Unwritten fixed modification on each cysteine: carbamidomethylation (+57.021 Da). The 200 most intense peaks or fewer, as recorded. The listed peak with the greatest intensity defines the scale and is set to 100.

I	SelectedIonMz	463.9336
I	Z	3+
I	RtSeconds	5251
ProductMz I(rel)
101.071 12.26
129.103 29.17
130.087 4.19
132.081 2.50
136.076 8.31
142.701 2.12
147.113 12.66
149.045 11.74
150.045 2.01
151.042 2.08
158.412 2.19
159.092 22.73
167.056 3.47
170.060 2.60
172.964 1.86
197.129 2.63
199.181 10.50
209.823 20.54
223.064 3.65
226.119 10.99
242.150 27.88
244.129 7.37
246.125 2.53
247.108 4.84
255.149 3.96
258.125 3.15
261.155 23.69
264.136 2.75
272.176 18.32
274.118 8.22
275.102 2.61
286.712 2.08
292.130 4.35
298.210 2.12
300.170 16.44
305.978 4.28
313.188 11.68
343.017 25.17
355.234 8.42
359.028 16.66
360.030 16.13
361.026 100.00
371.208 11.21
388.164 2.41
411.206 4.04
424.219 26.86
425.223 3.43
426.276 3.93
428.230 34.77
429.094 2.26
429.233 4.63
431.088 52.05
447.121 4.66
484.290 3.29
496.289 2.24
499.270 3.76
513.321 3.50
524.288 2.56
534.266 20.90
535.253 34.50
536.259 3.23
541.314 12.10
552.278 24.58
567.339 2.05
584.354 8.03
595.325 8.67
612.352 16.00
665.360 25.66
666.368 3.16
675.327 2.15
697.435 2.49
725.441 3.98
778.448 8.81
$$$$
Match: WIQLALIQYNK, probability 99%
PTMs: none | Chemical formula: C67H104N16O16 | Calculated mass: 1388.7816 Da | Matched intensity: 52% | Bonds covered: 9 of 10 | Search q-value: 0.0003 | Species: Clostridioides difficile | Stretches of unproven order: W1-I2
Ion assignments: [(428.230, "b3"), (535.253, "y4-NH3"), (129.103, "y1-H2O"), (424.219, "y3"), (665.360, "y5"), (552.278, "y4"), (261.155, "y2"), (159.092, "imm W"), (534.266, "y4-H2O"), (272.176, "a2"), (300.170, "b2"), (612.352, "b5"), (147.113, "y1"), (101.071, "imm Q"), (541.314, "b4"), (313.188, "internal QLA"), (778.448, "y6"), (595.325, "b5-NH3"), (355.234, "internal IQL"), (136.076, "imm Y"), (584.354, "a5"), (244.129, "y2-NH3"), (429.233, "b3 iso1"), (130.087, "y1-NH3"), (411.206, "b3-NH3"), (725.441, "b6"), (513.321, "a4"), (425.223, "y3 iso1"), (536.259, "y4-NH3 iso1"), (666.368, "y5 iso1"), (524.288, "b4-NH3"), (697.435, "a6"), (298.210, "internal LAL")]

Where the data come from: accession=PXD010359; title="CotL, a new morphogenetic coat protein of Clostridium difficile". Organism: Clostridioides difficile 630. Sample conditions: strain: 630; material: spores; extract: total spore proteins, urea 8 M. Proteolysis: trypsin. Mass spectrometer Q Exactive HF, fragmentation HCD.